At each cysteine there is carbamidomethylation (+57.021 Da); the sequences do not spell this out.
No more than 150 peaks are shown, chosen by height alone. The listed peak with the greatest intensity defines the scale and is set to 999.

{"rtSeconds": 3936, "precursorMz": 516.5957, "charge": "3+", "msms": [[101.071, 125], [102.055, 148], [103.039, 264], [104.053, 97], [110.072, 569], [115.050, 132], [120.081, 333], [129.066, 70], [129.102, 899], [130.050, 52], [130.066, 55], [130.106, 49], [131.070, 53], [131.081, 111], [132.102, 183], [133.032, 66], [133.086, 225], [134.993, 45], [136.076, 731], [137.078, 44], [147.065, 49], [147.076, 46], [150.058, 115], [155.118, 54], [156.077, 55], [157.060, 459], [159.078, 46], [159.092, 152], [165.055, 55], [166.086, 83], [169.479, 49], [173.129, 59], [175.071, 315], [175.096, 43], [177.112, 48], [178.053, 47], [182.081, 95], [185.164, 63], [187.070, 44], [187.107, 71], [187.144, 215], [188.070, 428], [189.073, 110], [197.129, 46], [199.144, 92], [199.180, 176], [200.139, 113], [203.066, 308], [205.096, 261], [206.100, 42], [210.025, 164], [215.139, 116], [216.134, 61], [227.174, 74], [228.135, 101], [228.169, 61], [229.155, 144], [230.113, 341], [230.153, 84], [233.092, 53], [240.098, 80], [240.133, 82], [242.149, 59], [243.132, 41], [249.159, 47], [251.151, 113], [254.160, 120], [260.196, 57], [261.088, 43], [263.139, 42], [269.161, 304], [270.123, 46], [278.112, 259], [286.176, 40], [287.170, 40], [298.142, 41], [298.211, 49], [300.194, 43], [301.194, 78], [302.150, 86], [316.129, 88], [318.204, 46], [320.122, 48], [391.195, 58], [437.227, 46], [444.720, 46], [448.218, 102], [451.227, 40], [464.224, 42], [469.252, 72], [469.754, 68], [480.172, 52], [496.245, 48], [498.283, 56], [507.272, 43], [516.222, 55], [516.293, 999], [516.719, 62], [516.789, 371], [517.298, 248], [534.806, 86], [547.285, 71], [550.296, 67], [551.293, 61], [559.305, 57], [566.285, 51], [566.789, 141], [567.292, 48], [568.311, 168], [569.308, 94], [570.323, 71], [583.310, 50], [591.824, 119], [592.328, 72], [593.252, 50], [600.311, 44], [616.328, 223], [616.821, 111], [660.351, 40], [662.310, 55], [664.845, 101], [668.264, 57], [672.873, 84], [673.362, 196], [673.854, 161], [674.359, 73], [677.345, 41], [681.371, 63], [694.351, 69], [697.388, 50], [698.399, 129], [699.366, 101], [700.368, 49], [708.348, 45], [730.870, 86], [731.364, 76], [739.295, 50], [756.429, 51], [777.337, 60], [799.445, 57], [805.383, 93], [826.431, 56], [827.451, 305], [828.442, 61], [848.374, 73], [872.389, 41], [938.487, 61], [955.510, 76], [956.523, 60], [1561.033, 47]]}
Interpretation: SDYNIQKESTLHL 99%
Modified residues: none; Theoretical neutral mass: 1546.7627 Da; Error: +1.6 ppm; Explained intensity: 26%; Bonds covered: 11 of 12; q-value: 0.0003; Measured neutral mass: 1546.765 Da; Order not shown by the fragments: T10-L11
Assigned peaks:
imm Q	101.071
imm E	102.055
imm H	110.072
y1	132.102
imm Y	136.076
imm Y isotope	137.078
a2	175.071
b2	203.066
y4^2	242.149
y2-18	251.151
y2	269.161
internal-YNI	391.195
y8-18^2	469.252
y8-18^2 isotope	469.754
b4	480.172
y9^2	534.806
y5	570.323
y10-17^2	583.310
y10^2	591.824
y10^2 isotope	592.328
b5	593.252
y11-17^2	664.845
y11^2	673.362
y6	699.366
y6 isotope	700.368
y12^2	730.870
y7	827.451
y8-17	938.487
y8	955.510

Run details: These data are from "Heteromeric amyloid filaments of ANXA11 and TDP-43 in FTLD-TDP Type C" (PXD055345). Species of origin: Homo sapiens. The sample: material: prefrontal cortex, sarkosyl-insoluble filament extract; clinical group: FTLD-TDP type C; extract: sarkosyl-insoluble, chymotrypsin digest; fraction: 1. Enzymatic digestion was performed using chymotrypsin. Acquisition: HCD on Q Exactive Plus.